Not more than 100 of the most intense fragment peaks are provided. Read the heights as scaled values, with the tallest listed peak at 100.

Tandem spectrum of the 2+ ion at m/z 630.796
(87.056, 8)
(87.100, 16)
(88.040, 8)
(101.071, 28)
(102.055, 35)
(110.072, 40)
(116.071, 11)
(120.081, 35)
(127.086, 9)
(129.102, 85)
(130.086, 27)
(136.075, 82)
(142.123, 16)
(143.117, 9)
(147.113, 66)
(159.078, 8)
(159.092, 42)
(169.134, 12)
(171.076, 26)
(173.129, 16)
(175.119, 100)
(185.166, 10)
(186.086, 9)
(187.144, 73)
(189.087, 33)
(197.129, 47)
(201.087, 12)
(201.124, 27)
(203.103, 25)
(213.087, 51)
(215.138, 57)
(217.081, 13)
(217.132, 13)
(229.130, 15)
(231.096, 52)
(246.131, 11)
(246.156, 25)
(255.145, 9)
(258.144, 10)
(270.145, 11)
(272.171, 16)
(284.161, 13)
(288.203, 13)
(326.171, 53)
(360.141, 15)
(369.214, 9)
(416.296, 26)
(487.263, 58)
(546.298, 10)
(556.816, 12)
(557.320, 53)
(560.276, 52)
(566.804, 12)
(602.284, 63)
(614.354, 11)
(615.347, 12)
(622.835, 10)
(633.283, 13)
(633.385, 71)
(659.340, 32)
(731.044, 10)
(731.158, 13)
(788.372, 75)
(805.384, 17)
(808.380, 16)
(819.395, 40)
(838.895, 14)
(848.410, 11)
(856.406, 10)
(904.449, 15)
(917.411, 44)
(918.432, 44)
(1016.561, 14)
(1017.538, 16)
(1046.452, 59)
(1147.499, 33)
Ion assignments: 175.119 y1; 788.372 y6; 187.144 a2; 602.284 y5; 1046.452 y8; 487.263 y4; 215.138 b2; 326.171 b3-H2O; 197.129 b2-H2O; 917.411 y7; 159.092 imm W; 102.055 imm E; 1147.499 y9; 272.171 y2; 360.141 int TEE; 255.145 y2-NH3; 87.056 imm N; 88.040 imm D
Candidate peptides: {"ITEEWDTNPR": 0.99}
PTMs: none
Theoretical neutral mass: 1259.5782 Da
Matched intensity: 37%
Backbone bonds with an ion: 8 of 9
Protein match: FYVE, RhoGEF and PH domain-containing protein 3 (FGD3, Q5JSP0)
Position in protein: 223-232
Species: Homo sapiens
Measured neutral mass: 1259.577 Da
Residues the ladder does not order: T7-N8

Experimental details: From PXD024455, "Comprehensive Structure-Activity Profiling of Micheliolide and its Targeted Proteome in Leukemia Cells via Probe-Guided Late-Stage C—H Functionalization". The sample material stems from Homo sapiens. The sample: strain: M9-ENL1; material: cell lysate; extract: neutravidin pull-down with biotinylated micheliolide probe. Digestion protease: trypsin. Instrument = Q Exactive Plus; fragmentation = HCD.